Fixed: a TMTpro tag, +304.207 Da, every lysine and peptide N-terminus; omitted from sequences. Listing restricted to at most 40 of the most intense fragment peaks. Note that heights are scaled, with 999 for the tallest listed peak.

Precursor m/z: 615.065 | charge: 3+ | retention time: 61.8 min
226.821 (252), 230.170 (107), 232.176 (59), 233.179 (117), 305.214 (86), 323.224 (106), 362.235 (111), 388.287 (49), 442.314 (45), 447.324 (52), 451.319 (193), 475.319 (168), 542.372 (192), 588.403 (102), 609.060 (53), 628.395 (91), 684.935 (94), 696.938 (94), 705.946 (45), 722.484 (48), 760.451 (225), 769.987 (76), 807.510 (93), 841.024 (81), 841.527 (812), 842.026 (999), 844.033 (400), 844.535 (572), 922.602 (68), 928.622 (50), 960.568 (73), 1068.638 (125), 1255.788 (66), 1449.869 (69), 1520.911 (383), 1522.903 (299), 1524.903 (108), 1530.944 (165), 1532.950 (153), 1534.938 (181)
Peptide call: GLLGDTVKK 0.99
PTMs: only the fixed ones
Chemical formula: C65[13C]21H150N14[15N]6O22
Theoretical neutral mass: 1842.1760 Da
Intensity explained: 23%
Protein match: Uncharacterized protein (Bd1924, Q6MLT1)
Precursor neutral mass: 1842.173 Da
What each peak is: cleaved tag 305.21, b1 362.24, y2++ 442.31, a2 447.32, y1 451.32, b2 475.32, y4++ 542.37, b3 588.40, precursor-H2O+++ 609.06, y6++ 628.40, y7++ 684.94, b8++ 696.94, b5 760.45, b7 960.57, y6 1255.79

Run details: The specimen is from Bdellovibrio bacteriovorus HD100. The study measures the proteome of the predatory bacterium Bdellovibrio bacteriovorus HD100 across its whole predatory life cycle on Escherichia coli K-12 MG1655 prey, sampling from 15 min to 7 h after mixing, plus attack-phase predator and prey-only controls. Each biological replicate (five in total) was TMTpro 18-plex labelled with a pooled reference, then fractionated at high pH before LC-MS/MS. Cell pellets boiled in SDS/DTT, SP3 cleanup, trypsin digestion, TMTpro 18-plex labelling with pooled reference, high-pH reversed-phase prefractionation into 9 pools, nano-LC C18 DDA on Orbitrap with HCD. Sample details: strain: HD100 and K-12 MG1655; material: cell pellet; genotype: wild type; medium: Ca/HEPES buffer. enzyme=trypsin. The measurements were made on Orbitrap Fusion Lumos.